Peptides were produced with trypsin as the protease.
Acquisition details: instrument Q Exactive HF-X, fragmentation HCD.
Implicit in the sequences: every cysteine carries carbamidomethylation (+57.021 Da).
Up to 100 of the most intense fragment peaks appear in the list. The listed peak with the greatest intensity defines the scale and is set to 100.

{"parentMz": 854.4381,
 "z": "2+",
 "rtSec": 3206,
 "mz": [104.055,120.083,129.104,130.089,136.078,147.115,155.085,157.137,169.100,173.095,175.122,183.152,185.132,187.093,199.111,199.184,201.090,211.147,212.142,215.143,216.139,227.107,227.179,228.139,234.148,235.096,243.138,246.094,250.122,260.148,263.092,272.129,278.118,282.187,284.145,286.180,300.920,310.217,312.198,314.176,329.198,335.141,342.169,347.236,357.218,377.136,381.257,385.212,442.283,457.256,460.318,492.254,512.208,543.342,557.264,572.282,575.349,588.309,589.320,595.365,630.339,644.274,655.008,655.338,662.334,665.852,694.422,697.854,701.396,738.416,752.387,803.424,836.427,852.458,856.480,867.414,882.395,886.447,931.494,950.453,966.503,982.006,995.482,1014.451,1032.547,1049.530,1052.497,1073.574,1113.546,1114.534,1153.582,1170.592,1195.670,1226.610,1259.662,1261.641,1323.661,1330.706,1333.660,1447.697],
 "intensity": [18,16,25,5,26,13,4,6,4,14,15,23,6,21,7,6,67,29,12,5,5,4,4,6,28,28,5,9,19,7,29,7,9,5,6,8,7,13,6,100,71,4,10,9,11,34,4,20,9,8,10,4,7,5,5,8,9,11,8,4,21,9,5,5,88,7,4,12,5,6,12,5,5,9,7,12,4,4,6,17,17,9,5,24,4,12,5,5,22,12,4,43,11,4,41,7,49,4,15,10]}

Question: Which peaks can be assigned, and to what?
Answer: 175.12 (y_1), 329.20 (y_3), 442.28 (y_4), 589.32 (y_5), 752.39 (y_6), 867.41 (y_7), 1014.45 (y_8), 557.26 (y_9^2), 1226.61 (y_10), 1323.66 (y_11), 662.33 (y_11^2), 697.85 (y_12^2), 201.09 (b_2), 314.18 (b_3), 385.21 (b_4), 694.42 (b_7), 950.45 (y_8-CH4SO), 1049.53 (y_9-CH4SO), 1259.66 (y_11-CH4SO), 630.34 (y_11-CH4SO^2), 1330.71 (y_12-CH4SO), 665.85 (y_12-CH4SO^2), 173.10 (a_2), 286.18 (a_3), 357.22 (a_4), 155.09 (int. PG), 157.14 (int. LA-CO), 169.10 (int. AP), 183.15 (int. PL-CO), 185.13 (int. LA), 211.15 (int. PL), 215.14 (int. EL-CO), 243.14 (int. EL), 282.19 (int. LAP), 310.22 (int. PLV), 381.26 (int. APLV), 457.26 (int. PLVM(+15.99)), 572.28 (int. PLVM(+15.99)D), 104.06 (immonium M), 136.08 (immonium Y)

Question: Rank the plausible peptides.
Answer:
1) AELAPLVM(+15.99)DYM(+15.99)IPGR: confident
Further peaks fit a co-eluting peptide: MMNYGFNNYDLISK (2+, m/z 855.40): 147.12 (y_1), 234.15 (y_2), 263.09 (b_2), 347.24 (y_3), 377.14 (b_3), 460.32 (y_4), 575.35 (y_5), 738.42 (y_6), 852.46 (y_7), 966.50 (y_8), 1170.59 (y_10), 1333.66 (y_11), 1447.70 (y_12)